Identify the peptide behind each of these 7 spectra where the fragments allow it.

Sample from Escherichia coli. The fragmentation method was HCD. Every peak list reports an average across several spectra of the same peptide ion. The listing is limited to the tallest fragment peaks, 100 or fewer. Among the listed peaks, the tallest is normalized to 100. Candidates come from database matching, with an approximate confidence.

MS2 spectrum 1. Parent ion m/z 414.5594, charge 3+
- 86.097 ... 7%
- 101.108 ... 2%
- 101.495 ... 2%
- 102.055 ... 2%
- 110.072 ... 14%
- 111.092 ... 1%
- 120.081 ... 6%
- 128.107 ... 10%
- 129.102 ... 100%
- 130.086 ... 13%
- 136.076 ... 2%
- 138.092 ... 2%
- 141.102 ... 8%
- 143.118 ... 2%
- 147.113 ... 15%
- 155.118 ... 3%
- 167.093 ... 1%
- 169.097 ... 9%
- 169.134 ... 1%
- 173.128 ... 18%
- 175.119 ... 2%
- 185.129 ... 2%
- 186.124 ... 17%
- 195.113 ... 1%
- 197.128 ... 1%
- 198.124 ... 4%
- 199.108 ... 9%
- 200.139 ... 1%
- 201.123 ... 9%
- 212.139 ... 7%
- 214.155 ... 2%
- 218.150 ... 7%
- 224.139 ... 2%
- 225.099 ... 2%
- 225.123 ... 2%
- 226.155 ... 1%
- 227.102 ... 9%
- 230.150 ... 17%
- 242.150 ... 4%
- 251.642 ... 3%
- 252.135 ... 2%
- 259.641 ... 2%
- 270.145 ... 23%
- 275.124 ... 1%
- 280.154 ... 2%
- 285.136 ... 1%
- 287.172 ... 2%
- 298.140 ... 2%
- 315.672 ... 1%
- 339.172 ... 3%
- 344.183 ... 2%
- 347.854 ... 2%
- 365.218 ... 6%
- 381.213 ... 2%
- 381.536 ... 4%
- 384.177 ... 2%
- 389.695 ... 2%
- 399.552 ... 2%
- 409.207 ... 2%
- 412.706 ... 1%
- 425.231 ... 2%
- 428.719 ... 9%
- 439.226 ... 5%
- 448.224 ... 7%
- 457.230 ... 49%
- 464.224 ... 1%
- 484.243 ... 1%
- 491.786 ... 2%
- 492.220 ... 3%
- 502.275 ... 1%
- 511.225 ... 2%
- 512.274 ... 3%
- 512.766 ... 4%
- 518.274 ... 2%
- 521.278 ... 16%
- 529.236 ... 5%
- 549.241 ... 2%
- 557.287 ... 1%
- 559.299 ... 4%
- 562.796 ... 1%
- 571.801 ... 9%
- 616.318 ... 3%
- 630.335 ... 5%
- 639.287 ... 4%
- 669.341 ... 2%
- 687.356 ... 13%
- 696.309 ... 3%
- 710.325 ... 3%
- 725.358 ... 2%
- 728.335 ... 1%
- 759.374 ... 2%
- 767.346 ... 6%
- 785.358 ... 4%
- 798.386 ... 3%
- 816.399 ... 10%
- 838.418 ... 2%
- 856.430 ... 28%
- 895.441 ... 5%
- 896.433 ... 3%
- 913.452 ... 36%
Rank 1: VTKPEAGH[Carbamidomethyl]FAK (confidence 80%); or VTKPE[Carbamidomethyl]AGHFAK (confidence 15%)
Annotation, assuming the first: {"147.113": "y1", "218.150": "y2", "365.218": "y3", "559.299": "y4", "280.154": "y4(2+)", "616.318": "y5", "687.356": "y6", "344.183": "y6(2+)", "816.399": "y7", "913.452": "y8", "457.230": "y8(2+)", "521.278": "y9(2+)", "347.854": "y9(3+)", "571.801": "y10(2+)", "381.536": "y10(3+)", "201.123": "b2", "439.226": "b8(2+)", "512.766": "b9(2+)", "129.102": "y1-H2O", "130.086": "y1-NH3", "200.139": "y2-H2O", "798.386": "y7-H2O", "895.441": "y8-H2O", "896.433": "y8-NH3", "448.224": "y8-H2O(2+)", "512.274": "y9-H2O(2+)", "562.796": "y10-H2O(2+)", "173.128": "a2", "199.108": "int. PE-CO", "212.139": "int. TK-H2O", "226.155": "int. KP", "227.102": "int. PE", "230.150": "int. TK", "298.140": "int. PEA", "549.241": "int. PEAGH[Carbamidomethyl]", "696.309": "int. PEAGH[Carbamidomethyl]F", "101.108": "imm. K", "102.055": "imm. E", "110.072": "imm. H", "120.081": "imm. F"}

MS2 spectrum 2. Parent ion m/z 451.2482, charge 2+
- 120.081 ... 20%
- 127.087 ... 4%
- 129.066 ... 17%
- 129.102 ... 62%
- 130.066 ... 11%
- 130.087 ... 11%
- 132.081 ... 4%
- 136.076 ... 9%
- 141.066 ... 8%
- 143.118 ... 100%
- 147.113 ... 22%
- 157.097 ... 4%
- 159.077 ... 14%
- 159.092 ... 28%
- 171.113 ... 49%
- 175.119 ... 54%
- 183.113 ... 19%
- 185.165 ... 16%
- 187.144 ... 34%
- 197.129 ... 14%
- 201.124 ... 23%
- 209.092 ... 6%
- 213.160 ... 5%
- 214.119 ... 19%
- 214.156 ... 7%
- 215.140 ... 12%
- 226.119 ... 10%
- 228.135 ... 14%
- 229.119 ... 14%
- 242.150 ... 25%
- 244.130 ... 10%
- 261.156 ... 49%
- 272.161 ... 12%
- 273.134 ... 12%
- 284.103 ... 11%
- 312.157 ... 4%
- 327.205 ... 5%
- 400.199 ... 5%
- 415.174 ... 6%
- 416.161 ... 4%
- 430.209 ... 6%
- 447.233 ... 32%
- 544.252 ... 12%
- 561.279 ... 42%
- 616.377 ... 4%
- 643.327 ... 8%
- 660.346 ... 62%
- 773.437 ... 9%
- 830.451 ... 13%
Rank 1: AGIVNWNK (confidence 99%)
Annotation: {"147.113": "y1", "261.156": "y2", "447.233": "y3", "561.279": "y4", "660.346": "y5", "773.437": "y6", "830.451": "y7", "129.066": "b2", "242.150": "b3", "129.102": "y1-H2O", "130.087": "y1-NH3", "244.130": "y2-NH3", "430.209": "y3-NH3", "544.252": "y4-NH3", "643.327": "y5-NH3", "214.156": "a3", "327.205": "int. IVN", "400.199": "int. VNW", "415.174": "int. NWN", "159.092": "imm. W"}

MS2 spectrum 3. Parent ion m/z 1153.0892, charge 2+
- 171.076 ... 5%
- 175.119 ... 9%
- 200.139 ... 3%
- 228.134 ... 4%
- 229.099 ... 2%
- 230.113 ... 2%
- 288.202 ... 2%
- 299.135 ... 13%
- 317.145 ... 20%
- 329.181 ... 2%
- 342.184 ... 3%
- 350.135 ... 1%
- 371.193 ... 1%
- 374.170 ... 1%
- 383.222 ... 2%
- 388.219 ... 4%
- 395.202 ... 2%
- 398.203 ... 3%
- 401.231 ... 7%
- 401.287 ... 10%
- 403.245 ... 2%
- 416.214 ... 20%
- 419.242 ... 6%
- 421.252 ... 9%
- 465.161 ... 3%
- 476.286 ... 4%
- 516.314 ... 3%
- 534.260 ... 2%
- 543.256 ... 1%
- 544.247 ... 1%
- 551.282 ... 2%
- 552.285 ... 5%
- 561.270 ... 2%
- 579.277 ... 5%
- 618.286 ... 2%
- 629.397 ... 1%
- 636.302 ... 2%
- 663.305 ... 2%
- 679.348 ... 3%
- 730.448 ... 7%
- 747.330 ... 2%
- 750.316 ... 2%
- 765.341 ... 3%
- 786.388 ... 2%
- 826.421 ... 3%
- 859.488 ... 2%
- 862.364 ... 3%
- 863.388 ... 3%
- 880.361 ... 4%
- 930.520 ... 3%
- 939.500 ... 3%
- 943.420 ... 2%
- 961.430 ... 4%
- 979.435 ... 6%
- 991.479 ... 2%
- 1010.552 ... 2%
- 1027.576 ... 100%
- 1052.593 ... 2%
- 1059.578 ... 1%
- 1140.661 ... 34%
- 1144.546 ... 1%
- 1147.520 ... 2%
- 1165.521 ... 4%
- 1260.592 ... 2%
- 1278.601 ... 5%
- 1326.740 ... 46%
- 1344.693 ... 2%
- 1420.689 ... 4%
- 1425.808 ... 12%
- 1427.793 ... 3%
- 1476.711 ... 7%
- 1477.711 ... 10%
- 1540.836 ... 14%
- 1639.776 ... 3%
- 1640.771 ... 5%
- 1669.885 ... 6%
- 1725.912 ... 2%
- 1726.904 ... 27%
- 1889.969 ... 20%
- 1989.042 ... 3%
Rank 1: STQVYGQ[Deamidated]DVWLPAETLDLIR (confidence 99%)
Annotation: {"175.119": "y1", "288.202": "y2", "401.287": "y3", "516.314": "y4", "629.397": "y5", "730.448": "y6", "859.488": "y7", "930.520": "y8", "1027.576": "y9", "1140.661": "y10", "1326.740": "y11", "1425.808": "y12", "1540.836": "y13", "1669.885": "y14", "1726.904": "y15", "1889.969": "y16", "1989.042": "y17", "317.145": "b3", "416.214": "b4", "579.277": "b5", "636.302": "b6", "765.341": "b7", "880.361": "b8", "979.435": "b9", "1165.521": "b10", "1278.601": "b11", "1010.552": "y9-NH3", "171.076": "b2-H2O", "299.135": "b3-H2O", "398.203": "b4-H2O", "561.270": "b5-H2O", "618.286": "b6-H2O", "747.330": "b7-H2O", "862.364": "b8-H2O", "961.430": "b9-H2O", "1260.592": "b11-H2O", "388.219": "a4", "551.282": "a5", "200.139": "int. QV-CO", "228.134": "int. QV", "230.113": "int. TQ", "329.181": "int. TQV", "350.135": "int. YGQ[Deamidated]", "465.161": "int. YGQ[Deamidated]D"}

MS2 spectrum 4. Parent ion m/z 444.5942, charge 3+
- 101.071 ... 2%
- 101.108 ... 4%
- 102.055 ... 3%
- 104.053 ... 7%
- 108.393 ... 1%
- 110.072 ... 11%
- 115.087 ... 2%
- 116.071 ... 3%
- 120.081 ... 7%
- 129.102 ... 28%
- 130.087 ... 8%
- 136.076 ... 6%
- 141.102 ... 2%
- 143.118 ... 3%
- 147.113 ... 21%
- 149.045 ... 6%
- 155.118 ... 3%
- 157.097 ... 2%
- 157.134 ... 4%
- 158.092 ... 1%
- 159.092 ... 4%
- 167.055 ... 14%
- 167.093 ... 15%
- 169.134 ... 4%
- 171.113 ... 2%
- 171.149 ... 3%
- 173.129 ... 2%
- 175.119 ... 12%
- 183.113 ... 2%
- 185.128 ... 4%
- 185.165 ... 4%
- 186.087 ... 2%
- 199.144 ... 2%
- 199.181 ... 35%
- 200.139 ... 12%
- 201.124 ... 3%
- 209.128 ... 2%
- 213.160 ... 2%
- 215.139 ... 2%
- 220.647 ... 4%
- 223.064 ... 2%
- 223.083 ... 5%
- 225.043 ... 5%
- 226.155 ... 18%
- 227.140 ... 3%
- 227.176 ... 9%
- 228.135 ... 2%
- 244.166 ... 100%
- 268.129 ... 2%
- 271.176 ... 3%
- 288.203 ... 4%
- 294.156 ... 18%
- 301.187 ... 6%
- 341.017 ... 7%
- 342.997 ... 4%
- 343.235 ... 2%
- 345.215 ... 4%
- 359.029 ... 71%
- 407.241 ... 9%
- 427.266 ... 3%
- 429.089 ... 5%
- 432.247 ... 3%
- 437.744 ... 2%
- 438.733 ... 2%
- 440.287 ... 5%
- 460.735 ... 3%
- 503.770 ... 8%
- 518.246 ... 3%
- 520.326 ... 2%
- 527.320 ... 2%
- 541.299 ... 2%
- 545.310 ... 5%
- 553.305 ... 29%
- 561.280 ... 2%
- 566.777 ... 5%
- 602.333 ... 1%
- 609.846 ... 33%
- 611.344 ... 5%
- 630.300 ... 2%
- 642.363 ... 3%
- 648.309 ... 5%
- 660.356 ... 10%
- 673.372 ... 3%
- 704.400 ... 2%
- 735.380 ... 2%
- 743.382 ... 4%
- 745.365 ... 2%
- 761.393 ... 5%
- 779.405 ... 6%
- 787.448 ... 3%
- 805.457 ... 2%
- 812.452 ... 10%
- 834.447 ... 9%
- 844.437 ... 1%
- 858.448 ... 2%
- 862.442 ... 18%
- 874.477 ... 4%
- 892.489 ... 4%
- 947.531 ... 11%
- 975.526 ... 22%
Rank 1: LLVH[Carbamidomethyl]PSTSPVPK (confidence 99%)
Annotation: {"147.113": "y1", "244.166": "y2", "343.235": "y3", "440.287": "y4", "220.647": "y4(2+)", "527.320": "y5", "812.452": "y8", "503.770": "y9(2+)", "553.305": "y10(2+)", "609.846": "y11(2+)", "227.176": "b2", "520.326": "b4", "805.457": "b7", "892.489": "b8", "129.102": "y1-H2O", "130.087": "y1-NH3", "226.155": "y2-H2O", "227.140": "y2-NH3", "611.344": "y6-NH3", "787.448": "b7-H2O", "874.477": "b8-H2O", "437.744": "b8-H2O(2+)", "199.181": "a2", "407.241": "int. LVH[Carbamidomethyl]", "101.108": "imm. K", "110.072": "imm. H"}

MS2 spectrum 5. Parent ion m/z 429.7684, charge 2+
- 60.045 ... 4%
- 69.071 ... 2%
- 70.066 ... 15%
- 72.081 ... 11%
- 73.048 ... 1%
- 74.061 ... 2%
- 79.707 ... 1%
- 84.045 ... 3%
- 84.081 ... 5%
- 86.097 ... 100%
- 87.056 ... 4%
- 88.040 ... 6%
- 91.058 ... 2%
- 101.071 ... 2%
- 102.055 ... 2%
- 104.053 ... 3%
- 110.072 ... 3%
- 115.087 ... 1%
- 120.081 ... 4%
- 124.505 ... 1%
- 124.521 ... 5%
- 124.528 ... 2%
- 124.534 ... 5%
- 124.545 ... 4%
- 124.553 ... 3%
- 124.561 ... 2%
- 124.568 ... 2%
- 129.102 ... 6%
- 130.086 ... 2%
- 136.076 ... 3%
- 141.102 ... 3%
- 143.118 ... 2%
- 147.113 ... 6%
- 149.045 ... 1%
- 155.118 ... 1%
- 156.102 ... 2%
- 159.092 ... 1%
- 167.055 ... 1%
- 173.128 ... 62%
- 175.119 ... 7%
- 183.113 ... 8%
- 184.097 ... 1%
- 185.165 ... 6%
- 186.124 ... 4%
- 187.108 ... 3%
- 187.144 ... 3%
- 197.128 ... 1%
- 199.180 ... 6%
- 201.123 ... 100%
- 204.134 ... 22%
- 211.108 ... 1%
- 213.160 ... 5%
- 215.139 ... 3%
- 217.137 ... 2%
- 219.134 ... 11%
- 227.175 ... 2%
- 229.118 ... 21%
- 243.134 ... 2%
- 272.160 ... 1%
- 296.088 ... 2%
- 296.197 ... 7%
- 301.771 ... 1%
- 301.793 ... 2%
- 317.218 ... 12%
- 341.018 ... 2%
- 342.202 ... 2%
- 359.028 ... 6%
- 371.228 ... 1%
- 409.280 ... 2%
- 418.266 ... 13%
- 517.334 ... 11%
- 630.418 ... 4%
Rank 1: DLIVTIGK (confidence 99%)
Annotation: {"147.113": "y1", "204.134": "y2", "317.218": "y3", "418.266": "y4", "517.334": "y5", "630.418": "y6", "229.118": "b2", "342.202": "b3", "129.102": "y1-H2O", "130.086": "y1-NH3", "186.124": "y2-H2O", "187.108": "y2-NH3", "211.108": "b2-H2O", "88.040": "a1", "201.123": "a2", "185.165": "int. IV-CO", "187.144": "int. TI-CO", "197.128": "int. TI-H2O", "199.180": "int. LI-CO", "213.160": "int. IV", "215.139": "int. TI", "227.175": "int. LI", "272.160": "int. TIG", "371.228": "int. VTIG", "72.081": "imm. V", "74.061": "imm. T", "84.081": "imm. K-NH3", "86.097": "imm. L/I"}

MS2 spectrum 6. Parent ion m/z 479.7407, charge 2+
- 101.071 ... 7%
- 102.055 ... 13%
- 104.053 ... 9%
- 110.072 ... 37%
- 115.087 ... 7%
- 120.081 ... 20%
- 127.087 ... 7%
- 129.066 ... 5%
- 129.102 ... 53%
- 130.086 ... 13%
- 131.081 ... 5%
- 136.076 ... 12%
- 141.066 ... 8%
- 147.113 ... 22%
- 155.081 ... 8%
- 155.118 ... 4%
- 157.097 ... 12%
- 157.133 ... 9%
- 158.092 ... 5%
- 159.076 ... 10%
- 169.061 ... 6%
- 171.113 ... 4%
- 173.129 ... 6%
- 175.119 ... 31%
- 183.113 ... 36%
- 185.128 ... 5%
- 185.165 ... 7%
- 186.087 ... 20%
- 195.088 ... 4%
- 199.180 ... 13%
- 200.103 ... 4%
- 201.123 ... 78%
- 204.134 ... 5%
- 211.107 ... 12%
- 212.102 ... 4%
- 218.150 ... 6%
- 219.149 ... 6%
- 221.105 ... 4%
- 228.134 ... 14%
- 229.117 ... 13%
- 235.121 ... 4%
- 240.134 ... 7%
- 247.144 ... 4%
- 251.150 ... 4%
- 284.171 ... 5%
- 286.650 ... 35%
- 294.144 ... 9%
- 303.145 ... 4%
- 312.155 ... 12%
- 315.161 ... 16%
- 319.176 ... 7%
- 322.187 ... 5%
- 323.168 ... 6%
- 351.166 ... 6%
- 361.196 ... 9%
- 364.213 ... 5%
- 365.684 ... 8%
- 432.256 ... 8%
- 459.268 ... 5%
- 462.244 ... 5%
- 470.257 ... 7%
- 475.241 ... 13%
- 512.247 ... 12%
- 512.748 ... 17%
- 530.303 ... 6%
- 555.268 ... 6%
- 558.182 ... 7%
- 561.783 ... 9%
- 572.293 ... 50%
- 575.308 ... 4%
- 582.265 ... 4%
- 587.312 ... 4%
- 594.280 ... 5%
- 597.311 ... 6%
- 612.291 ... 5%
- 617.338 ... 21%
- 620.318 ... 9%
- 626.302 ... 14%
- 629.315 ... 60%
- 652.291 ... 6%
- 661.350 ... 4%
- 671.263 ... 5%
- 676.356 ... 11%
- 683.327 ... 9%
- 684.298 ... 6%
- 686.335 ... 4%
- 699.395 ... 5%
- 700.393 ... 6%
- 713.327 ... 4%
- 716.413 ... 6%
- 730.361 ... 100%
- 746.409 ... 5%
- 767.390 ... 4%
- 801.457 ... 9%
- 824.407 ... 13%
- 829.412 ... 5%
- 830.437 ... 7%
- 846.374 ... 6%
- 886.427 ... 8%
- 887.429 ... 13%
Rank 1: EVTGPNWR (confidence 99%)
Annotation: {"175.119": "y1", "361.196": "y2", "475.241": "y3", "572.293": "y4", "286.650": "y4(2+)", "629.315": "y5", "315.161": "y5(2+)", "730.361": "y6", "365.684": "y6(2+)", "229.117": "b2", "158.092": "y1-NH3", "555.268": "y4-NH3", "612.291": "y5-NH3", "211.107": "b2-H2O", "312.155": "b3-H2O", "102.055": "a1", "201.123": "a2"}

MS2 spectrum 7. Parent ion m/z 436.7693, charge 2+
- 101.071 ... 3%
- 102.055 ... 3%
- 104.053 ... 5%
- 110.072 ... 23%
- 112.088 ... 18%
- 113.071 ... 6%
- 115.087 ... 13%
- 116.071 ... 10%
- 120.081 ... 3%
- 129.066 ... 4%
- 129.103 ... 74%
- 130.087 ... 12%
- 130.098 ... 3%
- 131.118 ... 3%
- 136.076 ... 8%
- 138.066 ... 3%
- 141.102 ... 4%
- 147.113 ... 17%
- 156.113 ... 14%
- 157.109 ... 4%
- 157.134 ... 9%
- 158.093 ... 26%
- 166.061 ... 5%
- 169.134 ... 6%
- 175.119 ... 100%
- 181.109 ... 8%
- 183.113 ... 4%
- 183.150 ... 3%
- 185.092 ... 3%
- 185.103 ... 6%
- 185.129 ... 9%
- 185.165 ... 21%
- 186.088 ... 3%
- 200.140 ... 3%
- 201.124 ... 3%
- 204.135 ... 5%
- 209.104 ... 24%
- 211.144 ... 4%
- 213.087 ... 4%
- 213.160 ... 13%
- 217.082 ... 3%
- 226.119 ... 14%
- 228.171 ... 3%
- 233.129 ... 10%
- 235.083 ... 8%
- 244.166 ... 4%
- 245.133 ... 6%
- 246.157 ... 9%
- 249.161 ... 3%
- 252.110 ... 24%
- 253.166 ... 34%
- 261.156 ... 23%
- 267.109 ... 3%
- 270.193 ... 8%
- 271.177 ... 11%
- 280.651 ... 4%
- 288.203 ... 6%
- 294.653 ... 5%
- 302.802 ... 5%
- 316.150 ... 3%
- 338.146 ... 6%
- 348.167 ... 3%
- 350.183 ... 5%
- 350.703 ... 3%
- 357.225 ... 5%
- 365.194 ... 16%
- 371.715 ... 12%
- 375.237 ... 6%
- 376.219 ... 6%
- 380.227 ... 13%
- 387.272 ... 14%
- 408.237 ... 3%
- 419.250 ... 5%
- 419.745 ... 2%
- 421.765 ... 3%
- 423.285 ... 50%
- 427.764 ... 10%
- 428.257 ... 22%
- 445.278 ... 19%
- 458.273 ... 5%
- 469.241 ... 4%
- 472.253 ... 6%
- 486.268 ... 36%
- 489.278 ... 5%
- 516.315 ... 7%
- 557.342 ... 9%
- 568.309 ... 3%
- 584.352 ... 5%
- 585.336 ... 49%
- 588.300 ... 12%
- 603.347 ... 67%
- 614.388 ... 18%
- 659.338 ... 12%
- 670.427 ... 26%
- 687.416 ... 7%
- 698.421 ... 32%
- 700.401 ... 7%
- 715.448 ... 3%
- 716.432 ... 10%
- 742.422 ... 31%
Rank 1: IRSEVLR (confidence 99%)
Annotation: {"175.119": "y1", "288.203": "y2", "387.272": "y3", "516.315": "y4", "603.347": "y5", "380.227": "y6(2+)", "270.193": "b2", "357.225": "b3", "486.268": "b4", "585.336": "b5", "698.421": "b6", "157.109": "y1-H2O", "158.093": "y1-NH3", "271.177": "y2-NH3", "742.422": "y6-NH3", "371.715": "y6-NH3(2+)", "253.166": "b2-NH3", "469.241": "b4-NH3", "568.309": "b5-NH3", "458.273": "a4", "557.342": "a5", "670.427": "a6", "427.764": "precursor-H2O(2+)", "428.257": "precursor-NH3(2+)", "316.150": "int. SEV", "472.253": "int. RSEV", "102.055": "imm. E", "112.088": "imm. R-NH3"}